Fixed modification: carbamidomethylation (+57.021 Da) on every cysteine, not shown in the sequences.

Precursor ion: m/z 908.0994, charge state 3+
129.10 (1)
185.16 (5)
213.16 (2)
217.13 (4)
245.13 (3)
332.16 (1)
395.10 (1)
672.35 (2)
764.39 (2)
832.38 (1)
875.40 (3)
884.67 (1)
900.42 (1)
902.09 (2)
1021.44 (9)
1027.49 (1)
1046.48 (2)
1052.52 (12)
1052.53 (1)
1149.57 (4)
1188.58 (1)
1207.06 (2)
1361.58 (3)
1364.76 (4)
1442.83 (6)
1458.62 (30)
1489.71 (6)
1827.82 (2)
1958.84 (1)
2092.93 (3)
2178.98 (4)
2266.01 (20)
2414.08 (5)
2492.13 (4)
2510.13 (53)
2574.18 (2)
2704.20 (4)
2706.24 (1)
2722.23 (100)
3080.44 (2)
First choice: LVPFSSPRPPGEPPGGEPLMEDCEK (prob. 0.90)
Mods: only the fixed ones; Chemical formula: C119H184N30O39S2; Matched intensity: 45%; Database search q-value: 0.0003; Protein match: Voltage-gated inwardly rectifying potassium channel KCNH2 (KCNH2, Q12809); Protein positions: 955-979; Taxon: Homo sapiens; Precursor neutral mass: 2721.276 Da
Identified fragments:
129.10,y1-H2O
185.16,a2
213.16,b2
217.13,int. PF-CO
245.13,int. PF
332.16,int. PFS
1021.44,y8
1046.48,y19++
1361.58,y12
1458.62,y13
2178.98,y20
2266.01,y21
2492.13,y23-H2O
2510.13,y23

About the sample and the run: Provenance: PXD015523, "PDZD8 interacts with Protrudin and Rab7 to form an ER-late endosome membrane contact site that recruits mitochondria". Taxon: Homo sapiens. Experimental condition: strain: HCT116; material: cells; treatment: DSP crosslinking; extract: immunoprecipitation, on-bead tryptic digest. Digested with trypsin. Acquired on Q Exactive Plus. These are deconvoluted peaks, so an ion of higher charge, the precursor included, can appear at its 1+ m/z.